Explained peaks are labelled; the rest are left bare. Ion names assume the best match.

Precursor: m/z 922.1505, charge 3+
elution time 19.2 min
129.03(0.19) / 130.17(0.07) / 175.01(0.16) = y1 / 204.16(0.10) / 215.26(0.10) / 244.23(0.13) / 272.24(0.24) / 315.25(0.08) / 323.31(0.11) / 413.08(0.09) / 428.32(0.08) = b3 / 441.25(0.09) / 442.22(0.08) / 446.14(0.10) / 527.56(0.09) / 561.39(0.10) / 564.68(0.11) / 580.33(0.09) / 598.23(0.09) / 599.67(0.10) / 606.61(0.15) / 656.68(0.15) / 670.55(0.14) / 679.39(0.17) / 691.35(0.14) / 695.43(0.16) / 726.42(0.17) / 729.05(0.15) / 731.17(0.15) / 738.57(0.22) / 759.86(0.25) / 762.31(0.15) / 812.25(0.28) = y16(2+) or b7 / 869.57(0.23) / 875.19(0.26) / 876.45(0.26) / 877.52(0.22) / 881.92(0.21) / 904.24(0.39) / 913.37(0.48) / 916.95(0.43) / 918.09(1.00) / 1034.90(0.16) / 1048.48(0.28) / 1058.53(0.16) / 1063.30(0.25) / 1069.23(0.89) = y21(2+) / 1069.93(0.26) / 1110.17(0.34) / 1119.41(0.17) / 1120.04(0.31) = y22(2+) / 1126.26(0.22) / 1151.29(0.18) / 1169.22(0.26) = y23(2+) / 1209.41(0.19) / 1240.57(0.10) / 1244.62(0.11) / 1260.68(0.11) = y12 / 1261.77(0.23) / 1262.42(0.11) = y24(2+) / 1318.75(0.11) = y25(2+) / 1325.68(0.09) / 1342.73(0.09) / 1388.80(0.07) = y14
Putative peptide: KLWVTPSSENPHGATSTVSQGKPSLR [fairly confident, 90%]
Mods: none; Chemical formula: C120H194N36O39; Theoretical neutral mass: 2763.4304 Da; Share of listed intensity explained: 19%; Residues the ladder does not order: P6-H12, G13-A14, T15-L25

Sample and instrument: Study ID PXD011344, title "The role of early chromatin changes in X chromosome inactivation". Species sampled: Mus musculus. Sample conditions: strain: TX1072 female embryonic stem cell line or derived clone; material: embryonic stem cell nuclear extract; extract: anti-FLAG immunoprecipitation, on-bead digest. Digestion enzyme: trypsin. Measured on Orbitrap Fusion (HCD). Expect fragment mass errors of up to 0.5 m/z.